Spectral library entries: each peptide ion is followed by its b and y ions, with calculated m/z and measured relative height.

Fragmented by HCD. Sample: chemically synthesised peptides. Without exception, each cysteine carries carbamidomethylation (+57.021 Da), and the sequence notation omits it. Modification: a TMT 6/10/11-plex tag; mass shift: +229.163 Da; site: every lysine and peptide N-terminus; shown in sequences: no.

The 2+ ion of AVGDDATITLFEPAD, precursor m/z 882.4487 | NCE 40
[134.045,9] y(1);
[205.082,32] y(2);
[301.207,36] b(1);
[302.135,89] y(3);
[400.276,28] b(2);
[457.297,6] b(3);
[572.324,35] b(4);
[687.351,91] b(5);
[758.388,74] b(6);
[859.436,100] b(7);
[972.520,19] b(8);
[1073.568,22] b(9);
[1186.652,5] b(10)

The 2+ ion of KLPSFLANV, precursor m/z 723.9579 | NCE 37
[118.086,1] y(1);
[232.129,12] y(2);
[303.166,3] y(3);
[442.802,34] b(4)^2;
[516.336,100] b(5)^2;
[572.878,94] b(6)^2;
[587.428,21] b(1);
[608.397,60] b(7)^2;
[665.418,33] b(8)^2;
[700.512,17] b(2);
[747.404,1] y(7);
[884.597,5] b(4);
[1031.665,9] b(5);
[1144.749,5] b(6);
[1215.786,3] b(7)

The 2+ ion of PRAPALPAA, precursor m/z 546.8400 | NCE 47
[161.092,43] y(2);
[258.145,84] y(3);
[326.211,35] b(4)^2;
[361.729,70] b(5)^2;
[418.271,25] b(6)^2;
[466.798,15] b(7)^2;
[483.324,42] b(2);
[554.361,15] b(3);
[651.414,18] b(4);
[722.451,100] b(5);
[835.535,41] b(6)

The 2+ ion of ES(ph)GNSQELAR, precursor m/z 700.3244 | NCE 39
[175.119,100] y(1);
[246.156,8] y(2);
[359.213,24] b(1);
[359.240,21] y(3);
[697.276,7] b(4);
[703.373,15] y(6);
[817.416,7] y(7);
[874.438,33] y(8);
[1041.409,12] b(7)

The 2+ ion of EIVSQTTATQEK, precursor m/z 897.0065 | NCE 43
[359.213,100] b(1);
[376.276,24] y(1);
[472.297,55] b(2);
[505.318,11] y(2);
[571.365,29] b(3);
[633.377,8] y(3);
[658.397,15] b(4);
[734.425,11] y(4);
[786.456,7] b(5);
[805.462,6] y(5);
[887.504,7] b(6);
[906.509,5] y(6)

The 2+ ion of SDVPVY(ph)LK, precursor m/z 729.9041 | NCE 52
[317.202,16] b(1);
[376.276,14] y(1);
[432.229,100] b(2);
[489.360,5] y(2);
[531.298,10] b(3);
[628.350,4] b(4);
[727.419,2] b(5);
[732.389,1] y(3)

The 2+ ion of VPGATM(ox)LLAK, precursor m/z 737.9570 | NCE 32
[329.239,100] b(1);
[376.276,16] y(1);
[426.291,1] b(2);
[447.313,23] y(2);
[483.313,2] b(3);
[554.350,4] b(4);
[560.397,15] y(3);
[573.841,28] y(9)^2;
[655.398,2] b(5);
[673.481,9] y(4);
[802.433,2] b(6);
[820.516,2] y(5);
[915.517,1] b(7);
[921.564,2] y(6);
[1028.601,2] b(8);
[1049.623,1] y(8);
[1099.638,1] b(9);
[1146.675,36] y(9)